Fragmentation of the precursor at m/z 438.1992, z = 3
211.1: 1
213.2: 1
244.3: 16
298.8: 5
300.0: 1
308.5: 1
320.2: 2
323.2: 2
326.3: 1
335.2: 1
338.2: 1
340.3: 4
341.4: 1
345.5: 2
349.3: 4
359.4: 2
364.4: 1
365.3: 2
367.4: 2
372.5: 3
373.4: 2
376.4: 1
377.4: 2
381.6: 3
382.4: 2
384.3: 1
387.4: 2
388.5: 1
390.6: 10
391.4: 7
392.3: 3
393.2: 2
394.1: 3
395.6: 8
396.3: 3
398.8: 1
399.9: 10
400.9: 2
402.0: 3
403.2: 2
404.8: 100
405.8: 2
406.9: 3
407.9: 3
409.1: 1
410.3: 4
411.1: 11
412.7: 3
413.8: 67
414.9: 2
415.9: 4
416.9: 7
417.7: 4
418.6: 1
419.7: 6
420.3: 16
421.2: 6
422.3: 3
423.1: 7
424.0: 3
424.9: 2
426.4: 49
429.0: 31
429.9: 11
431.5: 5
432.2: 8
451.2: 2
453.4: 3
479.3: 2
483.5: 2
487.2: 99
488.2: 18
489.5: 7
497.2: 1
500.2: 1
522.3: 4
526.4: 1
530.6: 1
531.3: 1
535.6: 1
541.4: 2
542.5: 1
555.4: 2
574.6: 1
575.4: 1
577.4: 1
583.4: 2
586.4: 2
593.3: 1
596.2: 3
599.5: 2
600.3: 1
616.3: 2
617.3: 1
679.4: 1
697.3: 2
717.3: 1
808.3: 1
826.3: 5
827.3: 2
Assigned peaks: y5 at 487.2, y5^2+ at 244.3, y7^2+ at 359.4, b2 at 320.2, b4 at 596.2, b5^2+ at 349.3, b6 at 826.3, b6^2+ at 413.8, b6-H2O^2+ at 404.8, y5 isotope at 488.2, b6 isotope at 827.3
Ranked matches:
* YREM(ox)TEPGGEK (99%)
Mods: oxidation on M4
Formula: C54H85N15O21S
Calculated monoisotopic mass: 1311.5765 Da
Error: -0.6 ppm
Share of listed intensity explained: 48%
Bonds covered: 4 of 10
Observed mass: 1311.576 Da
Order taken from the database: Y1-R2, E3-M4, P7-K11

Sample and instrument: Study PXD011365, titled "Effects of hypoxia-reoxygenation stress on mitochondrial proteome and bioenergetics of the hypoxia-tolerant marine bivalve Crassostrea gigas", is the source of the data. Taxonomy: Magallana gigas. Sample details: material: gill mitochondria; extract: phosphoprotein-enriched mitochondrial proteins. For digestion, trypsin was used. MS2 resolution: low (0.5 m/z tolerance).